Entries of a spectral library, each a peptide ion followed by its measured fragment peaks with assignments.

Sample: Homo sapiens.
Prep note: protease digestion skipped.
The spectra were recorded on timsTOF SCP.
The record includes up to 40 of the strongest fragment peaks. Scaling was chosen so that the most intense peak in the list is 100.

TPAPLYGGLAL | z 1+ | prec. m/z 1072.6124
-----
1. 803.47	100 <y8+>
2. 672.38	43 <a7+>
3. 480.28	42 <b5+>
4. 644.37	39
5. 842.48	36 <a9+>
6. 870.48	29 <b9+>
7. 601.34	28 <internal PLYGGL>
8. 488.25	27 <internal PLYGG>
9. 757.39	26 <b8+>
10. 573.34	25
11. 615.35	25 <a6+>
12. 542.30	24 <internal PAPLY>
13. 694.42	23
14. 452.29	22 <a5+>
15. 628.32	22
16. 643.34	21 <b6+>
17. 784.47	19
18. 462.25	18
19. 339.20	18
20. 941.53	17 <b10+>
21. 874.51	17 <y9+>
22. 593.34	16 <y6+>
23. 1054.60	16 <prec-H2O+>
24. 769.43	15
25. 700.37	15 <b7+>
26. 571.31	14
27. 741.41	14
28. 515.24	13
29. 599.34	13
30. 610.29	12
31. 739.38	12 <b8-H2O+>
32. 379.23	12 <internal PAPL>
33. 565.37	11
34. 625.34	11 <b6-H2O+>
35. 729.39	11 <a8+>
36. 475.26	10
37. 972.53	8
38. 559.30	8
39. 971.58	8 <y10+>
40. 524.28	8
-----
Assignment confidence: 0.99

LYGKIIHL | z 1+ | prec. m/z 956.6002
-----
1. 688.44	100 <b6+>
2. 575.36	79 <b5+>
3. 825.50	43 <b7+>
4. 797.51	27 <a7+>
5. 623.39	26
6. 382.25	25 <y3+>
7. 462.27	23 <b4+>
8. 557.34	18 <b5-H2O+>
9. 938.58	17 <prec-H2O+>
10. 667.39	16
11. 680.46	15 <y6+>
12. 569.33	15
13. 640.38	14
14. 712.41	14
15. 843.52	14 <y7+>
16. 495.33	14 <y4+>
17. 349.13	14
18. 547.36	10 <a5+>
19. 444.29	10
20. 269.16	10 <y2+>
21. 781.48	9
22. 661.45	9
23. 364.19	9
24. 455.29	9
25. 357.19	8
26. 244.09	8
27. 599.33	8
28. 522.31	7
29. 554.32	7
30. 551.28	7
31. 779.51	7
32. 334.18	7 <b3+>
33. 549.35	7
34. 288.14	7
35. 644.41	6
36. 349.19	6 <internal YGK>
37. 902.46	6
38. 597.28	6
39. 739.45	6
40. 910.60	6
-----
Assignment confidence: 0.99

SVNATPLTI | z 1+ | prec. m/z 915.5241
-----
1. 443.29	100 <y4+>
2. 473.24	25 <b5+>
3. 455.23	17 <b5-H2O+>
4. 544.34	16 <y5+>
5. 372.19	15 <b4+>
6. 425.28	12 <y4-H2O+>
7. 312.20	12 <internal TPL>
8. 665.36	11 <b7-H2O+>
9. 897.51	10 <prec-H2O+>
10. 784.42	10 <b8+>
11. 683.38	9 <b7+>
12. 766.41	8 <b8-H2O+>
13. 301.15	7 <b3+>
14. 552.28	7 <b6-H2O+>
15. 445.24	7 <a5+>
16. 428.22	5
17. 438.20	4
18. 356.16	4
19. 597.36	4 <y6-H2O+>
20. 570.29	3 <b6+>
21. 414.20	3
22. 456.21	3 <b5-NH3+>
23. 411.19	3
24. 767.40	3 <b8-NH3+>
25. 427.23	3
26. 407.27	3
27. 541.30	3
28. 879.50	2
29. 344.20	2 <a4+>
30. 233.15	2 <y2+>
31. 211.15	2 <internal PL>
32. 384.19	2 <internal NATP>
33. 526.32	2 <y5-H2O+>
34. 722.39	2
35. 749.39	2
36. 437.22	2
37. 287.14	2 <internal NAT>
38. 711.41	2 <y7-H2O+>
39. 668.37	2
40. 888.55	2
-----
Assignment confidence: 0.99

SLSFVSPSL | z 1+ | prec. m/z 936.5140
-----
1. 403.22	100 <y4+>
2. 316.19	67 <y3+>
3. 621.33	53 <b6+>
4. 417.22	51 <b4-H2O+>
5. 534.29	44 <b5+>
6. 603.32	39 <b6-H2O+>
7. 506.30	32 <a5+>
8. 918.47	31
9. 564.29	28
10. 516.28	28 <b5-H2O+>
11. 593.33	27 <a6+>
12. 585.31	24
13. 435.23	24 <b4+>
14. 472.22	23
15. 486.24	23
16. 576.30	22
17. 469.20	20
18. 504.25	20
19. 288.16	16 <b3+>
20. 421.21	14 <internal SFVS>
21. 822.36	14
22. 836.39	14
23. 649.36	14 <y6+>
24. 454.23	14
25. 917.46	13
26. 270.15	12
27. 651.32	12
28. 488.28	11
29. 474.25	11
30. 471.26	11
31. 736.39	11 <y7+>
32. 522.25	10
33. 468.22	10
34. 562.27	10
35. 498.27	10
36. 519.26	9
37. 460.25	9
38. 920.49	9
39. 477.25	9
40. 900.42	9
-----
Assignment confidence: 0.99

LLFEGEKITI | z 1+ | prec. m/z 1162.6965
-----
1. 930.53	100 <b8+>
2. 689.35	66 <b6+>
3. 817.45	57 <b7+>
4. 1031.59	37 <b9+>
5. 463.18	28 <internal FEGE>
6. 704.36	25
7. 912.52	23 <b8-H2O+>
8. 591.28	23
9. 447.23	21 <internal LFEG>
10. 936.51	20 <y8+>
11. 503.29	20 <b4+>
12. 560.31	19 <b5+>
13. 660.35	19
14. 557.29	18
15. 902.54	16 <a8+>
16. 576.27	15
17. 789.44	15 <y7+>
18. 474.33	14 <y4+>
19. 603.38	12 <y5+>
20. 435.19	12
21. 529.30	12
22. 374.25	11 <b3+>
23. 644.32	11
24. 686.36	10
25. 428.25	9 <internal GEKI>
26. 671.34	9 <b6-H2O+>
27. 771.43	9 <y7-H2O+>
28. 524.27	9
29. 390.21	8 <internal LFE>
30. 1145.69	8
31. 539.28	8
32. 555.26	8
33. 548.27	8
34. 676.35	8
35. 805.41	8
36. 542.28	8
37. 444.21	8 <internal EGEK>
38. 413.24	7
39. 919.50	7 <y8-NH3+>
40. 706.37	7
-----
Assignment confidence: 0.99

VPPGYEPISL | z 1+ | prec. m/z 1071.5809
-----
1. 972.51	100 <y9+>
2. 643.31	88 <b6+>
3. 544.24	39 <internal PPGYE>
4. 642.35	34
5. 826.46	28
6. 713.38	23
7. 875.45	22 <y8+>
8. 356.23	21
9. 429.28	16 <y4+>
10. 514.27	14 <b5+>
11. 684.40	14
12. 853.44	14 <b8+>
13. 447.19	13 <internal PGYE>
14. 471.26	11
15. 755.39	11
16. 571.32	11
17. 958.50	10
18. 443.26	10
19. 415.20	9 <internal PPGY>
20. 584.34	8
21. 516.25	8
22. 243.14	8
23. 1054.57	7 <prec-NH3+>
24. 697.40	7
25. 458.24	7
26. 566.36	6
27. 940.47	6 <b9+>
28. 808.46	6
29. 501.29	6
30. 656.40	6
31. 560.27	6
32. 498.29	6
33. 942.47	6
34. 624.34	6
35. 442.29	5
36. 400.22	5
37. 827.45	5
38. 271.14	5
39. 627.37	5
40. 487.24	5
-----
Assignment confidence: 0.99